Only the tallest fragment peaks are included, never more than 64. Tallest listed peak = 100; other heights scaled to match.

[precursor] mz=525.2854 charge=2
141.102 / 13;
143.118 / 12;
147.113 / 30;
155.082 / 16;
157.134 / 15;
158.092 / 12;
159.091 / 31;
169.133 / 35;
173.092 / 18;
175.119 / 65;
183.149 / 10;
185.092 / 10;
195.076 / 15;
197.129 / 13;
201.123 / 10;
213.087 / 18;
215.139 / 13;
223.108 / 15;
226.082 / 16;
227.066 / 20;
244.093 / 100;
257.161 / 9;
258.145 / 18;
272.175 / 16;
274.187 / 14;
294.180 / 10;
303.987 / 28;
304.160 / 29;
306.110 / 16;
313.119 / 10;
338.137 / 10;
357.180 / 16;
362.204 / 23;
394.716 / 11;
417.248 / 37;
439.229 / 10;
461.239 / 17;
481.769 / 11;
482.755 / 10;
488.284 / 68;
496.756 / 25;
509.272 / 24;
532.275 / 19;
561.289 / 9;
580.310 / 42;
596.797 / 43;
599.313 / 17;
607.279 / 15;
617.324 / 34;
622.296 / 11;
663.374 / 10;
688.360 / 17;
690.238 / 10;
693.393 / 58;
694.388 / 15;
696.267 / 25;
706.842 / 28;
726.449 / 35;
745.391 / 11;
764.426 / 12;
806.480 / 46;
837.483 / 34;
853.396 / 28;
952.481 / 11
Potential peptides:
1. DQILAFSQK (prob. 99%)
Mods: none | Chemical formula: C47H76N12O15 | Monoisotopic mass: 1048.5553 Da | Bond coverage: 6 of 8 | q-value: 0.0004 | Protein's organism: Bos taurus | Stretches of unproven order: D1-Q2, S7-Q8
Fragment assignments:
  244.093 b2
  693.393 y6
  806.480 y7
  580.310 y5
  147.113 y1
  509.272 y4
  362.204 y3
  227.066 b2-NH3
  258.145 y2-NH3
  688.360 b6
  226.082 b2-H2O
  357.180 b3
  257.161 y2-H2O

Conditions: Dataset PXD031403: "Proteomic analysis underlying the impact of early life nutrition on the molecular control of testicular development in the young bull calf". Sampled organism(s): Bos taurus. The sample: material: testes parenchyma. Digestion protease: trypsin. These are HCD spectra acquired on Q Exactive.